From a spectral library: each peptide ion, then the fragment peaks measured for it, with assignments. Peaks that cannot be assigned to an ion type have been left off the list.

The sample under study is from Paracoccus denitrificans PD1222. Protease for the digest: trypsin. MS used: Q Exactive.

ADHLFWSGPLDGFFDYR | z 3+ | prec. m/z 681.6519
155.081 76 [int GP]
159.092 285 [W immonium]
175.119 300 [y1]
183.149 249 [int PL-28]
211.143 73 [int PL]
324.130 173 [b3]
326.170 73 [int PLD]
338.182 999 [y2]
383.193 62 [int GPLD]
437.214 197 [b4]
584.283 230 [b5]
600.277 319 [y4]
770.360 92 [b6]
804.369 472 [y6]
896.407 210 [b8-18]
914.410 242 [b8]
919.395 562 [y7]
1032.471 177 [y8]
Estimated confidence: 99%

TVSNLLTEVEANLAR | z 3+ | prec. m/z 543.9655
173.129 999 [a2]
175.120 346 [y1]
183.114 77 [b2-18]
197.129 73 [int LT-18]
200.140 71 [int NL-28]
201.124 370 [b2]
202.083 356 [int SN]
203.103 71 [int TE-28]
213.088 44 [int TE-18]
215.139 66 [int LT]
228.135 67 [int NL]
229.118 62 [int EV]
231.098 205 [int TE]
246.156 249 [y2]
315.165 275 [int SNL]
384.185 66 [b4-18]
402.199 65 [b4]
473.281 297 [y4]
497.267 63 [b5-18]
515.285 260 [b5]
673.362 840 [y6]
772.432 444 [y7]
840.448 51 [b8-18]
883.466 50 [y8-18]
901.476 152 [y8]
1002.526 225 [y9]
Estimated confidence: 99%

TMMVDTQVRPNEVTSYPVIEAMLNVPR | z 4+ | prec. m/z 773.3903
215.139 179 [int IE-28]
228.134 46 [int QV]
231.117 39 [int MV]
233.096 999 [b2]
243.135 279 [int IE]
255.146 138 [y2-17]
261.124 34 [int YP]
272.172 872 [y2]
310.213 183 [int PVI]
314.170 107 [int IEA]
341.145 56 [int PNE]
346.144 41 [int MVD]
360.192 53 [int YPV]
364.136 334 [b3]
371.240 199 [y3]
439.256 203 [int PVIE]
463.203 105 [b4]
485.284 894 [y4]
510.292 120 [int PVIEA]
578.224 50 [b5]
598.368 765 [y5]
619.850 41 [y11^2]
729.409 794 [y6]
751.362 110 [b13^2]
800.445 889 [y7]
801.884 40 [b14^2]
836.392 56 [b15-18^2]
836.894 102 [b15-17^2]
917.923 48 [b16-18^2]
918.429 60 [b16-17^2]
929.487 983 [y8]
1042.571 682 [y9]
1062.503 181 [b9]
1141.635 154 [y10]
1238.690 311 [y11]
1501.709 51 [b13]
1602.752 39 [b14]
1671.773 50 [b15-18]
1852.857 103 [b16]
Estimated confidence: 99%

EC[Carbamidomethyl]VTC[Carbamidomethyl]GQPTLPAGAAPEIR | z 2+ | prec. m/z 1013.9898
175.119 60 [y1]
260.107 222 [int C[Carbamidomethyl]V]
272.070 70 [b2-18]
288.205 91 [y2]
290.081 102 [b2]
447.167 89 [int TC[Carbamidomethyl]GQ]
472.183 110 [b4-18]
514.300 253 [y4]
585.337 112 [y5]
881.486 938 [y9]
1192.670 999 [y12]
1377.754 125 [y14]
Estimated confidence: 99%